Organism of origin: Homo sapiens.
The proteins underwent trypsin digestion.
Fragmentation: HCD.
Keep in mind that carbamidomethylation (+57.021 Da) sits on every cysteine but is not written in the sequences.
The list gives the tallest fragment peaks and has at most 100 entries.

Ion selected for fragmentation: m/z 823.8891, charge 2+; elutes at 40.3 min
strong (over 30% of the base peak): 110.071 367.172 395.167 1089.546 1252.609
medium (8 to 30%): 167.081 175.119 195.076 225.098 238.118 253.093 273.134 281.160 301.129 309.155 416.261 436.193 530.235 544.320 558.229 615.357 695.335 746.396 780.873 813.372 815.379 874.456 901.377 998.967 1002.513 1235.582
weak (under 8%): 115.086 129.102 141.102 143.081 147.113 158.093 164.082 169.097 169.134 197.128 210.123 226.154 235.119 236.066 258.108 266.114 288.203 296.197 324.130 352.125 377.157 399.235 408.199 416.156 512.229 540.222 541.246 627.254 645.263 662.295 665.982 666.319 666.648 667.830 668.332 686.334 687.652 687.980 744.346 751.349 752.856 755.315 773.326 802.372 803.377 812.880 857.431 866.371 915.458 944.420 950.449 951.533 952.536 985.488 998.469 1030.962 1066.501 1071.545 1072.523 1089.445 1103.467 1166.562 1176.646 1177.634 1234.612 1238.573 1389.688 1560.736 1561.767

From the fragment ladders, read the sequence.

The precursor at m/z 823.8891, charge 2+, has a neutral mass of 1645.764 Da.

y ions read from the C-terminal end; the starting point is water plus a proton (19.018):
y1 175.119: +156.101 = R
y2 288.203: +113.084 = L/I
y3 416.261: +128.058 = Q
y4 544.320: +128.059 = Q
y5 615.357: +71.037 = A
y6 746.396: +131.039 = M
y7 874.456: +128.060 = Q
y8 1002.513: +128.057 = Q
y9 1089.546: +87.033 = S
y10 1252.609: +163.063 = Y
What remains between the final y ion and the whole peptide (MH+)? 394.16 = unidentified residues

Starting from a proton (1.007), the b series reads from the N-terminus:
b2 143.081: +142.074 = possibly A + A
b3 258.108: +115.027 = D
b4 395.167: +137.059 = H
b5 558.229: +163.062 = Y
b6 645.263: +87.034 = S
b7 773.326: +128.063 = Q
b8 901.377: +128.051 = Q
b10 1103.467: +202.090 = perhaps A + M, or T + T (order unknown)

Combined: [142.074]DHYSQQMAQQLR. These steps give only the mass of each gap. L is written for L/I.

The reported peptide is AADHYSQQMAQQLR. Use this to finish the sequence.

AA weighs 142.074, for the gap of 142.074.
Total: 1645.763 Da calculated, 1645.764 Da from the precursor.

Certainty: 99%
Identified fragments:
| m/z | ion |
|---|---|
| 110.071 | imm. H |
| 115.086 | a2 |
| 143.081 | b2 |
| 158.093 | y1-NH3 |
| 175.119 | y1 |
| 225.098 | DH-CO internal |
| 253.093 | DH internal |
| 258.108 | b3 |
| 273.134 | HY-CO internal |
| 288.203 | y2 |
| 301.129 | HY internal |
| 324.130 | ADH internal |
| 367.172 | a4 |
| 377.157 | b4-H2O |
| 395.167 | b4 |
| 399.235 | y3-NH3 |
| 416.156 | DHY internal |
| 416.261 | y3 |
| 530.235 | a5 |
| 540.222 | b5-H2O |
| 544.320 | y4 |
| 558.229 | b5 |
| 615.357 | y5 |
| 627.254 | b6-H2O |
| 645.263 | b6 |
| 686.334 | y11-H2O^2 |
| 695.335 | y11^2 |
| 746.396 | y6 |
| 752.856 | y12^2 |
| 755.315 | b7-H2O |
| 773.326 | b7 |
| 815.379 | precursor-NH3^2 |
| 857.431 | y7-NH3 |
| 874.456 | y7 |
| 901.377 | b8 |
| 985.488 | y8-NH3 |
| 1002.513 | y8 |
| 1071.545 | y9-H2O |
| 1072.523 | y9-NH3 |
| 1089.546 | y9 |
| 1103.467 | b10 |
| 1235.582 | y10-NH3 |
| 1252.609 | y10 |